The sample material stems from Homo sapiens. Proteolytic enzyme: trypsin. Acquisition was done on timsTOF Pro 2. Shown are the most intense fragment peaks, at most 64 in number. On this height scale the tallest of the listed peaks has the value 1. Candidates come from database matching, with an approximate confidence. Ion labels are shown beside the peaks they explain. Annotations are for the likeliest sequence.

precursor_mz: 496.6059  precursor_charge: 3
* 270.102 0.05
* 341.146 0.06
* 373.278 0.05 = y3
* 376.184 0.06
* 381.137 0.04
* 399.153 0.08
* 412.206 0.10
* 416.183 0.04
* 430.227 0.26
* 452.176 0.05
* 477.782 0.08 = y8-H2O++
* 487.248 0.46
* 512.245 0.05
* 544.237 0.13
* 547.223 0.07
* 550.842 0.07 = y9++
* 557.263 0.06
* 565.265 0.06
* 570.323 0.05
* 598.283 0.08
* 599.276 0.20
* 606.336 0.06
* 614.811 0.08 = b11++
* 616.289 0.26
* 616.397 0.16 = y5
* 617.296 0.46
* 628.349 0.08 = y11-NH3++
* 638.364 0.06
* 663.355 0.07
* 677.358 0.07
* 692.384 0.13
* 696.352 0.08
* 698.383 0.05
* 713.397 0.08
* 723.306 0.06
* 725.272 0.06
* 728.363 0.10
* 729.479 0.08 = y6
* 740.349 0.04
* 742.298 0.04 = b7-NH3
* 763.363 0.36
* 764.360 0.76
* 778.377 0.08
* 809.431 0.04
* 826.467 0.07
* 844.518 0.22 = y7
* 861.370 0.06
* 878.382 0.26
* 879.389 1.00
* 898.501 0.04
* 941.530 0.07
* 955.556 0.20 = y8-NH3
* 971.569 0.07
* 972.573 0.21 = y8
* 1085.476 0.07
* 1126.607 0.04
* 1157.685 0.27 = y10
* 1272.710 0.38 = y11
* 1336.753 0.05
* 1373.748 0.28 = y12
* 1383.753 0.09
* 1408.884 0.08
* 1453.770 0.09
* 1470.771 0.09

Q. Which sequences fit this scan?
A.
1. NTDGKQDLDKLIK, probability 99%

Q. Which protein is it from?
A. Sciellin (SCEL, O95171), residues 481 to 493.

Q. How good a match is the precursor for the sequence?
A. That is an error of -2.2 ppm, since the calculated m/z is 496.6070.

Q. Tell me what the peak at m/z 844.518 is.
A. m/z 844.518 represents y7, namely the last 7 residues (DLDKLIK), charge 1+.

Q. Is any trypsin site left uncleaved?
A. 2 in total, after K5 and K10.